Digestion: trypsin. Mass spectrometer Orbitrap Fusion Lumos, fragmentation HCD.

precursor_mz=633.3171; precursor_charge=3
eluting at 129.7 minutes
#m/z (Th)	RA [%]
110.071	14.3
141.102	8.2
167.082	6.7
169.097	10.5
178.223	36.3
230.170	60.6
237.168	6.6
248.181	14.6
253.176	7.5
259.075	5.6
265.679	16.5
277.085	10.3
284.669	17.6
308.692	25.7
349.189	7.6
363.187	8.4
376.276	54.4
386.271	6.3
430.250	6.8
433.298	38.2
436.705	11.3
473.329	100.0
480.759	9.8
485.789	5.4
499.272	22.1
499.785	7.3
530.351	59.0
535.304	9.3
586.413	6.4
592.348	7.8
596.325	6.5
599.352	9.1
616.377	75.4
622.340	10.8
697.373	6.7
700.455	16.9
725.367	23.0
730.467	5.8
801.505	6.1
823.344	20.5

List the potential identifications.
[TMT6plex]-AES[Phospho]PEM[Oxidation]EVNLPK[TMT6plex]
Posterior probability: 99%

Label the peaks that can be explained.
whole tag 230.170, y2++ 237.168, y1 376.276, b2 430.250, y2 473.329, b3-H3PO4 499.272, y3 586.413, b4-H3PO4 596.325, y4 700.455, b5-H3PO4 725.367, b5 823.344

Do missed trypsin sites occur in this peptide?
Count: 0.

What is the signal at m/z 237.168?
m/z 237.168 is identified as y2++, representing the last 2 residues (PK), charge 2+.

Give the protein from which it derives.
AHNAK nucleoprotein (Ahnak, E9Q616), residues 891 to 902.